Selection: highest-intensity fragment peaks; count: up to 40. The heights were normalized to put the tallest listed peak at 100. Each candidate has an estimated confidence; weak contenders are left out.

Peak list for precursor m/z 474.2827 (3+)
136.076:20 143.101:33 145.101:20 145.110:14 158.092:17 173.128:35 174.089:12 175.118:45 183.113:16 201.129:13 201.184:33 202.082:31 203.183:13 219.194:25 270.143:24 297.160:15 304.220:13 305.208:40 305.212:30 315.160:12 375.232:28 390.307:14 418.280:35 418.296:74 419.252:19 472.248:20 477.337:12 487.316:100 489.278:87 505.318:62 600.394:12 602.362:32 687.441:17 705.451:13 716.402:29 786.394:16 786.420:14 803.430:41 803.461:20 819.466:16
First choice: [+304.2054]-LSLSNINSLR (99%)
PTMs: an iTRAQ 8-plex tag on the N-terminus; Mass error: -6.3 ppm; Matched intensity: 64%; Bond coverage: 8 of 9; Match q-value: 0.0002
Peak assignments:
136.076 20 ?
143.101 33 ?
145.101 20 ?
145.110 14 ?
158.092 17 y1-NH3
173.128 35 ?
174.089 12 internal SN-CO
175.118 45 y1
183.113 16 ?
201.129 13 ?
201.184 33 ?
202.082 31 internal SN
203.183 13 ?
219.194 25 ?
270.143 24 ?
297.160 15 ?
304.220 13 ?
305.208 40 ?
305.212 30 cleaved tag
315.160 12 internal LSN
375.232 28 y3
390.307 14 a1
418.280 35 ?
418.296 74 b1
419.252 19 ?
472.248 20 y4-NH3
477.337 12 a2
487.316 100 b2-H2O
489.278 87 y4
505.318 62 b2
600.394 12 b3-H2O
602.362 32 y5
687.441 17 b4-H2O
705.451 13 b4
716.402 29 y6
786.394 16 ?
786.420 14 y7-NH3
803.430 41 y7
803.461 20 ?
819.466 16 b5

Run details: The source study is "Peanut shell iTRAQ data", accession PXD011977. Derived from Arachis hypogaea. Recorded for this sample: run type: fraction series; material: shell; extract: high-pH reversed-phase peptide fraction; itraq channels: mixed treatment conditions. Digestion protease: trypsin. Spectra from TripleTOF 5600.